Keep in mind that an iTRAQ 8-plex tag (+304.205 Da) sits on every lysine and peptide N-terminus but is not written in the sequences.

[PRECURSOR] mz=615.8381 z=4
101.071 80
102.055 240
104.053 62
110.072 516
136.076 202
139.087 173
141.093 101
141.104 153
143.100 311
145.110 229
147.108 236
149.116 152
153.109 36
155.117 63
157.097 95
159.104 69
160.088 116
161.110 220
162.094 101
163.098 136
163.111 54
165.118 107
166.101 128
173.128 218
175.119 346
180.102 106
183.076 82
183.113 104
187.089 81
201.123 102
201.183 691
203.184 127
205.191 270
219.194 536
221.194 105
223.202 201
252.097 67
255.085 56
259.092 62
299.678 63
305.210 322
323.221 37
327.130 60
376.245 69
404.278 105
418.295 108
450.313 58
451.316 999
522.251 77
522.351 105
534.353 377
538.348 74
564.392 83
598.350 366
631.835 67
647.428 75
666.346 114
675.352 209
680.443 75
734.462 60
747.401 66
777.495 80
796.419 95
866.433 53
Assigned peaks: 102.055: imm E, 104.053: imm M, 299.678: y2++, 305.210: whole tag, 451.316: y1, 534.353: y2-CH4SO, 598.350: y2, 631.835: b8++, 666.346: b9-H2O++, 675.352: b9++, 734.462: y4-CH4SO, 796.419: b11++
Candidate peptides:
1) TIRPM(ox)DVESIEASLM(ox)K | 90%
Precursor mass error: +0.3 ppm; Share of listed intensity explained: 28%; Backbone bonds with an ion: 5 of 15; Precursor neutral mass: 2459.323 Da; Order not shown by the fragments: T1-E8, I10-E11, A12-L14

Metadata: Sample: Acanthochromis polyacanthus. Conditions of this sample: material: whole brain; time: juvenile, 5 weeks old; extract: protein, tryptic peptides, SCX fractionated; mixed channels: control and elevated CO2 (short-term, long-term, inter-generational) for sensitive and tolerant parental phenotypes. Protein cleavage by trypsin. Analysis was carried out on Q Exactive HF.